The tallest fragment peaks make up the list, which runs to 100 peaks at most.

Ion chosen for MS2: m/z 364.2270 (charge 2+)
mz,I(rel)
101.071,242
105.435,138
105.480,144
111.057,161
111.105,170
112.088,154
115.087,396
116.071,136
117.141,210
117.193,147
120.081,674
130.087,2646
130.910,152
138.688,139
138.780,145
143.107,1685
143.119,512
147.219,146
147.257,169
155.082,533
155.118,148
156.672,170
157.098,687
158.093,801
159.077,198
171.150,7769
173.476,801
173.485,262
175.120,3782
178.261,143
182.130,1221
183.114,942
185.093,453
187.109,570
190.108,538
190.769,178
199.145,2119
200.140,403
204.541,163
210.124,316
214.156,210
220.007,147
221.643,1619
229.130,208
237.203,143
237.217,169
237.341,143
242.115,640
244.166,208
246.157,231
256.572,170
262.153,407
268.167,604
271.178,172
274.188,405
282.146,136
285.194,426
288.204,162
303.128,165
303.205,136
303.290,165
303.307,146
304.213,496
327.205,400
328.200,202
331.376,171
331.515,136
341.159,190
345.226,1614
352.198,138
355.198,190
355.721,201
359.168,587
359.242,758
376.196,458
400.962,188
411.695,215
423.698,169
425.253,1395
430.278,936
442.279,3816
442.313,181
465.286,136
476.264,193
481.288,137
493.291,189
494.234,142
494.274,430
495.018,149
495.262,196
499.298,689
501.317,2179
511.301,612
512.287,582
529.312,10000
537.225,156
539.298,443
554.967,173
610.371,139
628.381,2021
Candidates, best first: {"VVSPGLR": "high, 99%"}
Modifications: none
Elemental formula: C32H58N10O9
Theoretical neutral mass: 726.4388 Da
Mass error: +0.9 ppm
Matched intensity: 60%
Backbone bonds with an ion: 6 of 6
Taxon: Nitratidesulfovibrio vulgaris
Interpreted peaks: y1 (175.12), y2 (288.20), y3 (345.23), y4 (442.28), y4(2+) (221.64), y5 (529.31), y6 (628.38), b2 (199.15), y1-NH3 (158.09), y2-NH3 (271.18), y3-NH3 (328.20), y4-NH3 (425.25), y5-H2O (511.30), y5-NH3 (512.29), y6-H2O (610.37), b3-H2O (268.17), a2 (171.15), internal PG (155.08), internal SP-CO (157.10), internal SP (185.09), internal VS (187.11), internal SPG (242.12), internal SPGL (355.20), immonium R-NH3 (112.09)

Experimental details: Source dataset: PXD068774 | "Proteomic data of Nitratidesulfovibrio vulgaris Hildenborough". organism=Nitratidesulfovibrio vulgaris str. Hildenborough. Cell pellets freeze-thaw lysed, deoxycholate, DTT/IAA, in-solution trypsin digestion, BSA spike, C18 ziptip desalting; nanoLC C18 120-min gradient, Orbitrap Fusion positive mode, CID MS2 in ion trap, label-free. Experimental condition: strain: Hildenborough DSM 644; material: whole cell pellet; treatment: no sulfamethoxazole; dose: 0 µM; medium: hydrogen, acetate, sulfate; time: day 31, late stationary phase; extract: tryptic digest of crude extract. Enzyme used for proteolysis: trypsin. For these measurements the instrument was Orbitrap Fusion and fragmentation was done by HCD.